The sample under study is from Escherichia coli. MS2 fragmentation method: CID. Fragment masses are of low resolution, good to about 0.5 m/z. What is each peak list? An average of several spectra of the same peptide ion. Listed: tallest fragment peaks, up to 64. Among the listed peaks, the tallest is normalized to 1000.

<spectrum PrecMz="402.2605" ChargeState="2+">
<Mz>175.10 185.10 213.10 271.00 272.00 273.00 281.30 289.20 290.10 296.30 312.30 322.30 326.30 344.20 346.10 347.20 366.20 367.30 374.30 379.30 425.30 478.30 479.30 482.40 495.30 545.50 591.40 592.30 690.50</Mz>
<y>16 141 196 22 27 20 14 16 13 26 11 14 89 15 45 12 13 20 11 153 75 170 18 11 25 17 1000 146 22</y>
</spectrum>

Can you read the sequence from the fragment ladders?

For precursor m/z 402.2605 and charge 2+: neutral mass 802.506 Da.

Take water plus a proton (19.018) as the start and read the y series from the C-terminus:
y? 379.30: +360.28 = an open gap
y? 478.30: +99.00 = V
y? 591.40: +113.10 = L/I
y? 690.50: +99.10 = V
Taking the last y ion from MH+ leaves 113.01 = L/I

The b series goes from the N-terminus, and its starting value is a proton (1.007):
b2 213.10: +212.09 = perhaps D + P, or L/I + V (order unknown)
b3 326.30: +113.20 = L/I
b4 425.30: +99.00 = V
b5 482.40: +57.10 = G
Interval from the last b ion to the full peptide (MH+ less H2O): 303.10 = perhaps F + R, or M(+15.99) + R (order unknown)

Putting the steps together: LVLVG<gap 303.10>. This is not a full sequence. Mass does not tell L from I, so L stands for either.

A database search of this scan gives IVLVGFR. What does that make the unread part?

303.10 = FR (calculated 303.170)
Calculated mass 802.507 Da; observed 802.506 Da.

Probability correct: 0.99
Fragment ions: 379.30 y3, 478.30 y4, 591.40 y5, 296.30 y5²⁺, 690.50 y6, 213.10 b2, 326.30 b3, 425.30 b4, 482.40 b5, 185.10 a2, 479.30 y4 13C, 592.30 y5 13C